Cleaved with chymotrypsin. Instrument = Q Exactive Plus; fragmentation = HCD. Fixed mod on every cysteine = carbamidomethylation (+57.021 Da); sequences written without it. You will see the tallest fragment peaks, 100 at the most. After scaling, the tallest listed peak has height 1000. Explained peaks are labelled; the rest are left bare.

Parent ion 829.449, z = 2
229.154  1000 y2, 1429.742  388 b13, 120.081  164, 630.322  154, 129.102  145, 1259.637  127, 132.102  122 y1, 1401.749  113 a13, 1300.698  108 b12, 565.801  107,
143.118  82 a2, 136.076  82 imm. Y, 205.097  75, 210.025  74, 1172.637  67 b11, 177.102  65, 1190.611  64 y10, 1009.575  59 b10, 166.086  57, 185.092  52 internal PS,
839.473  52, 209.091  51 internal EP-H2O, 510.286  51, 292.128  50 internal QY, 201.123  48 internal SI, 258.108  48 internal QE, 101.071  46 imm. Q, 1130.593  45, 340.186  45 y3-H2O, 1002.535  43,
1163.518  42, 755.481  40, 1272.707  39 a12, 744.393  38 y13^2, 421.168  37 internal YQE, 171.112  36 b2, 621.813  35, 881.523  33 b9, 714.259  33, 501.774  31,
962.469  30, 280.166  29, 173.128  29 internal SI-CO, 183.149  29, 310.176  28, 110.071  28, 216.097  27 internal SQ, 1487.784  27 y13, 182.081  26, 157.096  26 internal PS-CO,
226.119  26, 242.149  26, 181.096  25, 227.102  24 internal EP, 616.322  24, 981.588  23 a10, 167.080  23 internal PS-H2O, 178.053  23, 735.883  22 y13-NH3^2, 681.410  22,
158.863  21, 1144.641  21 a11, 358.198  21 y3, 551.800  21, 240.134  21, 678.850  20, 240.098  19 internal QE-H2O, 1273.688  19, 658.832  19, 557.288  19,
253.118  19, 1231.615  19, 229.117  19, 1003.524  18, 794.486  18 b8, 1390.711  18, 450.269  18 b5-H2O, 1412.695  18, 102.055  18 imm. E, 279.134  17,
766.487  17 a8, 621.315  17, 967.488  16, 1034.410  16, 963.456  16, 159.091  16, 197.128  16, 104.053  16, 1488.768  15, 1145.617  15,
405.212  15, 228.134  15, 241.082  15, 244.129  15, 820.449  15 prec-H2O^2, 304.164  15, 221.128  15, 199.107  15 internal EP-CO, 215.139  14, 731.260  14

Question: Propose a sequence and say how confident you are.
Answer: GLPSIGRLSQYQEPL, probability 99%

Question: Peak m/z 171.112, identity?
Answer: m/z 171.112 is identified as b2, representing the first 2 residues (GL), charge 1+.

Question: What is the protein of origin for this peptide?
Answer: Propionyl-CoA carboxylase alpha chain, mitochondrial (PCCA, P05165), residues 410 to 424.

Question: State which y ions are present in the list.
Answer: y1, y2, y3, y10 and y13.

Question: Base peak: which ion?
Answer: The ion y2 accounts for m/z 229.154: the last 2 residues (PL), charge 1+.